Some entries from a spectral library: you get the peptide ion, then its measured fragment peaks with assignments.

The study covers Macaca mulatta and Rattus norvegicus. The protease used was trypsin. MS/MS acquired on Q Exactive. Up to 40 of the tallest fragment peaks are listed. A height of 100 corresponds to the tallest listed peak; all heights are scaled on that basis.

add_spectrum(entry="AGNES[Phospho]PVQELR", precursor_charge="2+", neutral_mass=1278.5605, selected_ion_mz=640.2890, productMz=[101.071, 102.055, 110.071, 127.086, 129.066, 129.102, 136.061, 172.071, 175.119, 226.082, 243.108, 244.092, 266.149, 288.202, 295.103, 312.048, 313.113, 372.149, 405.726, 417.245, 424.146, 461.243, 521.198, 527.280, 528.326, 545.302, 547.264, 582.785, 591.298, 620.267, 637.295, 644.374, 724.396, 741.422, 810.446, 890.409, 908.417, 921.478, 939.486, 1121.503], h=[6, 7, 7, 6, 14, 12, 33, 7, 34, 13, 19, 14, 7, 50, 8, 8, 11, 7, 9, 30, 11, 8, 6, 9, 6, 57, 11, 8, 7, 6, 6, 17, 6, 100, 32, 6, 6, 10, 31, 6], label=["a2+", "immonium E", "", "", "b2+", "", "", "GN internal", "y1+", "b3-NH3+", "b3+", "NE internal", "", "y2+", "", "", "", "b4+", "y7-H3PO4++", "y3+", "", "", "", "", "", "y4+", "", "", "p-H3PO4++", "", "b7-H3PO4+", "y5+", "y6-NH3+", "y6+", "y7-H3PO4+", "y7-H2O+", "y7+", "", "y8-H3PO4+", ""])
P(correct): 99%